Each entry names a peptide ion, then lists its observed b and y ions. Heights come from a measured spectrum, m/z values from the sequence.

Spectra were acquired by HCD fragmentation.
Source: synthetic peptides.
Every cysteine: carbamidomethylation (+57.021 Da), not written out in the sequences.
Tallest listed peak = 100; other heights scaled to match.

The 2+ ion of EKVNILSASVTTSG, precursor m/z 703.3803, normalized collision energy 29
163.07, 100.0 y(2);
258.14, 15.7 b(2);
264.12, 70.4 y(3);
357.21, 26.0 b(3);
365.17, 42.4 y(4);
464.24, 7.7 y(5);
471.26, 12.1 b(4);
471.77, 10.4 b(9)^2;
521.30, 3.6 b(10)^2;
551.27, 8.3 y(6);
571.82, 18.6 b(11)^2;
584.34, 39.4 b(5);
697.42, 39.2 b(6);
709.34, 11.7 y(8);
784.46, 22.5 b(7);
822.42, 8.8 y(9);
855.49, 29.5 b(8);
942.53, 34.0 b(9);
1041.59, 38.7 b(10);
1142.64, 31.6 b(11);
1243.69, 8.2 b(12)

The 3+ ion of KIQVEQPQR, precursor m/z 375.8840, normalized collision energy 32
175.12, 73.6 y(1);
185.63, 0.7 b(3)^2;
200.62, 17.7 y(3)^2;
242.19, 4.4 b(2);
303.18, 18.8 y(2);
370.24, 19.0 b(3);
400.23, 100.0 y(3);
469.31, 16.4 b(4);
528.29, 9.4 y(4);
598.36, 8.9 b(5);
657.33, 2.5 y(5);
756.40, 0.6 y(6)

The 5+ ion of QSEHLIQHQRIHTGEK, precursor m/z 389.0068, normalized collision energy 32
147.11, 100.0 y(1);
276.16, 19.3 y(2);
286.15, 7.4 y(5)^2;
333.18, 54.2 y(3);
369.20, 23.1 y(9)^3;
420.74, 9.1 y(7)^2;
434.22, 62.5 y(4);
449.58, 13.6 y(11)^3;
484.77, 38.5 y(8)^2;
487.28, 8.0 y(12)^3;
532.96, 35.7 y(13)^3;
551.28, 17.1 b(9)^2;
553.30, 71.0 y(9)^2;
595.28, 11.9 b(5);
617.33, 32.3 y(10)^2;
629.33, 8.4 b(10)^2;
673.87, 20.3 y(11)^2;
684.37, 10.4 y(6);
708.37, 14.5 b(6);
730.41, 8.7 y(12)^2;
840.47, 13.8 y(7);
968.53, 8.3 y(8)